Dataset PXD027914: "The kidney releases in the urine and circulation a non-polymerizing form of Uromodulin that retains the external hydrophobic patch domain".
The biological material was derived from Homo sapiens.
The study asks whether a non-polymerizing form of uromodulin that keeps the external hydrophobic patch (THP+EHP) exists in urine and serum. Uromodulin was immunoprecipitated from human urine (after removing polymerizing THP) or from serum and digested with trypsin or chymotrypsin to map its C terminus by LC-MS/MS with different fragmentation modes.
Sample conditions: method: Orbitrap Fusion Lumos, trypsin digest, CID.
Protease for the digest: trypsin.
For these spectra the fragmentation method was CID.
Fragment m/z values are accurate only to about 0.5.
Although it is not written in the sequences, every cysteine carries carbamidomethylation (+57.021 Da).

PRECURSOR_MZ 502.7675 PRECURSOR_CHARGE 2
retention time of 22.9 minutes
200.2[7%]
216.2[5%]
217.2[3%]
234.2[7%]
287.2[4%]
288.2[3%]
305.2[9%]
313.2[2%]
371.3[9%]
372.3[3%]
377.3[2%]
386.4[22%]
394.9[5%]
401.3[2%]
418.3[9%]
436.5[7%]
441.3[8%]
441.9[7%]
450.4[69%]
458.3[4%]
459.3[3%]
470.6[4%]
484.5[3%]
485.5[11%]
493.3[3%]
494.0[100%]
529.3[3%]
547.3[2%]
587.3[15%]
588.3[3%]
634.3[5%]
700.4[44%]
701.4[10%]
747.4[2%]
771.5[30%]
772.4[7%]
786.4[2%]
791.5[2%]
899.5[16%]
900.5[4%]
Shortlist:
1. KELSEIAQS [99%]
Monoisotopic mass: 1003.5186 Da | Precursor mass error: +1.8 ppm | Bond coverage: 7 of 8 | Protein match: Fructose-bisphosphate aldolase B (ALDOB, P05062) | Precursor neutral mass: 1003.520 Da | Residues the ladder does not order: K1-E2
Peaks accounted for:
216.2  y2-H2O
234.2  y2
287.2  y3-H2O
305.2  y3
371.3  b3
372.3  b3 isotope
386.4  b7 2+
401.3  y4-NH3
418.3  y4
441.3  b4-NH3
450.4  b8 2+
458.3  b4
494.0  parent-H2O 2+
529.3  y5-H2O
547.3  y5
587.3  b5
588.3  b5 isotope
634.3  y6
700.4  b6
701.4  b6 isotope
747.4  y7
771.5  b7
772.4  b7 isotope
899.5  b8
900.5  b8 isotope